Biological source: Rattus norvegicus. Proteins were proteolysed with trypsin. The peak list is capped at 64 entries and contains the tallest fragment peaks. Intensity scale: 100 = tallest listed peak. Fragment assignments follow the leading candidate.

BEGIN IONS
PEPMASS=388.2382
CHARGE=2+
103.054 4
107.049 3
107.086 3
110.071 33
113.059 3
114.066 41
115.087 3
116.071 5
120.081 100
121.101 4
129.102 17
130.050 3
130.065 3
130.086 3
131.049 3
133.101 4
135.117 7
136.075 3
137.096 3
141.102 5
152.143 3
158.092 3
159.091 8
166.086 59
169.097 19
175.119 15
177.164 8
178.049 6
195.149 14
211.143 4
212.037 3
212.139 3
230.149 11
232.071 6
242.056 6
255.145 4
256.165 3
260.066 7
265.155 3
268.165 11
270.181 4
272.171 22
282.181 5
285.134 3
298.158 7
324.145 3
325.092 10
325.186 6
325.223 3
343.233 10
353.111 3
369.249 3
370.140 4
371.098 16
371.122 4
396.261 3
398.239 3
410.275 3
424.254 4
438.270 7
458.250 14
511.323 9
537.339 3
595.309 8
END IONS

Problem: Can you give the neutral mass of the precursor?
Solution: Mass (neutral) 774.462 Da, computed as (m/z − 1.00728) × 2.

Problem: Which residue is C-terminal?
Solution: The residue is phenylalanine (F).

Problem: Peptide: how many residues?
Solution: 7 residues.

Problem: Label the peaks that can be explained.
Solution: 120.081 = Imm-F, 166.086 = y1+, 230.149 = b2+, 268.165 = int PAV, 343.233 = b3+, 511.323 = b5+, 282.181 = int IPA, 325.223 = b3-H2O+, 410.275 = int KIPA, 256.165 = b5++, 265.155 = y2+, 212.139 = b2-H2O+

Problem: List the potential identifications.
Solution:
1. TKIPAVF: 0.85

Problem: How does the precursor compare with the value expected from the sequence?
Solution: m/z calculated: 388.2393. Resulting error: -2.7 ppm.

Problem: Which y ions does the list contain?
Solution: y1 and y2.